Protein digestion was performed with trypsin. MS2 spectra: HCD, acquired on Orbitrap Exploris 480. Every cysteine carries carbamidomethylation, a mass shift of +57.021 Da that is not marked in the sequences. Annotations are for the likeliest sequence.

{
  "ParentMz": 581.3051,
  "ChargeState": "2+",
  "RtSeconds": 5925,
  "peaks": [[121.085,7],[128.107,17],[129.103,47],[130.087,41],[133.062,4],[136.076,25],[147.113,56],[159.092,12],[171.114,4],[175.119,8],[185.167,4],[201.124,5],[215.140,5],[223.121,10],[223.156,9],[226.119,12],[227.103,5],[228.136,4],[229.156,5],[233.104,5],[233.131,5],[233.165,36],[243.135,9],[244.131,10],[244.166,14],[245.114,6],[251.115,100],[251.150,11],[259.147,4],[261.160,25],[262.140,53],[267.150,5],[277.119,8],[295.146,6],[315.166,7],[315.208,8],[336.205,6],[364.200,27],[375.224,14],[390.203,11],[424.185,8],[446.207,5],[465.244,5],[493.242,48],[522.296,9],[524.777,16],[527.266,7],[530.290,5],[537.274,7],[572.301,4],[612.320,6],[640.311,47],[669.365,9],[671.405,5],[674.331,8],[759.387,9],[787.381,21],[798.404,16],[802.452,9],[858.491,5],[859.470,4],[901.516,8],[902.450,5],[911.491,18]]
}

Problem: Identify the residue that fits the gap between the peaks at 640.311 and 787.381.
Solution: The residue mass of phenylalanine (F) is 147.068, which matches the gap of 147.070.

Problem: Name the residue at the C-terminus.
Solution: Lysine (K).

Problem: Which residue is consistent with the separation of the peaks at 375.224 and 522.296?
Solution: Spacing 147.072 -> phenylalanine (F), residue mass 147.068.

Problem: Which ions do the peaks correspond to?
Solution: 147.11 (y1) | 262.14 (y2) | 375.22 (y3) | 522.30 (y4) | 669.37 (y5) | 798.40 (y6) | 911.49 (y7) | 524.78 (y8^2) | 251.12 (b2) | 364.20 (b3) | 493.24 (b4) | 640.31 (b5) | 787.38 (b6) | 129.10 (y1-18) | 130.09 (y1-17) | 244.13 (y2-18) | 245.11 (y2-17) | 233.10 (b2-18) | 223.12 (a2) | 336.21 (a3) | 465.24 (a4) | 612.32 (a5) | 759.39 (a6) | 572.30 (precursor-18^2) | 215.14 (internal-LE-28) | 223.16 (internal-HL-28) | 233.17 (internal-FI-28) | 243.14 (internal-LE) | 251.15 (internal-HL) | 261.16 (internal-FI) | 267.15 (internal-FF-28) | 277.12 (internal-EF) | 295.15 (internal-FF) | 390.20 (internal-LEF) | 424.19 (internal-EFF) | 527.27 (internal-HLEF) | 537.27 (internal-LEFF)

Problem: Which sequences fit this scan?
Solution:
  [Acetyl]-AHLEFFIDK (prob. 90%)

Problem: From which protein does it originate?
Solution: SLC41A/MgtE integral membrane domain-containing protein (A0A8R2RBY6), residues 2 to 10.

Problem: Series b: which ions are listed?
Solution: b2, b3, b4, b5 and b6.

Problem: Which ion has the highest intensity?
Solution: The ion at m/z 251.115 is b2, corresponding to the first 2 residues (AH), charge 1+.